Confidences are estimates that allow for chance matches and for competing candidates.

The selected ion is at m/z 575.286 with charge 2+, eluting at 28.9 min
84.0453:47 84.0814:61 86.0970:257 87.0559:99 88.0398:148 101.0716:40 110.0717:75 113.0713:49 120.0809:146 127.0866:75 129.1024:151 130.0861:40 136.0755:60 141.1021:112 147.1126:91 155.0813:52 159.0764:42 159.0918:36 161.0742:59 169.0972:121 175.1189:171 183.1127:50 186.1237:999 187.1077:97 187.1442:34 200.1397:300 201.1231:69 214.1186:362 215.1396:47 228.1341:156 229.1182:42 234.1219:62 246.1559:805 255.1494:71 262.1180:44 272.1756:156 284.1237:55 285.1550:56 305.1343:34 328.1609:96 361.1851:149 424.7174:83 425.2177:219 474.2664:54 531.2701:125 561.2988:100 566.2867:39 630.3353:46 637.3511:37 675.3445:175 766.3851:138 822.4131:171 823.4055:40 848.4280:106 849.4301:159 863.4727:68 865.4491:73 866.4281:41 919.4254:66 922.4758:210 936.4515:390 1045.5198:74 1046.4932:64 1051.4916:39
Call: NVNFNSLDAR [99%]
Chemical formula: C48H76N16O17; Calculated monoisotopic mass: 1148.5574 Da; Intensity explained: 55%; Bond coverage: 8 of 9; Taxon: Psylliodes chrysocephalus; Residues the ladder does not order: N1-V2
Peak assignments:
86.0970  imm. L/I
87.0559  a1
88.0398  imm. D
120.0809  imm. F
175.1189  y1
183.1127  internal-SL-H2O
186.1237  a2
201.1231  internal-SL
214.1186  b2
229.1182  internal-LD
234.1219  internal-NF-CO
246.1559  y2
262.1180  internal-NF
328.1609  b3
361.1851  y3
474.2664  y4
561.2988  y5
675.3445  y6
822.4131  y7
919.4254  y8-NH3
936.4515  y8
Apparently also in the isolation window: NLGVSNYNIR, 2+, precursor 575.31. Ions: b2 228.1341, b3 285.1550, y6 766.3851, y7 865.4491, y8 922.4758

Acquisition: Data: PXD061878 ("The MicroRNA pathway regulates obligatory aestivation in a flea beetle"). Species: Psylliodes chrysocephalus. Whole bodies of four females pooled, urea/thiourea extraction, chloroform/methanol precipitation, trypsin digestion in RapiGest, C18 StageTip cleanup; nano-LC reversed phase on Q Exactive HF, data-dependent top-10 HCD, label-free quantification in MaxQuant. Sample details: material: whole body, adult females (pool of 4). Proteins were proteolysed with trypsin. Fragmentation was carried out by HCD.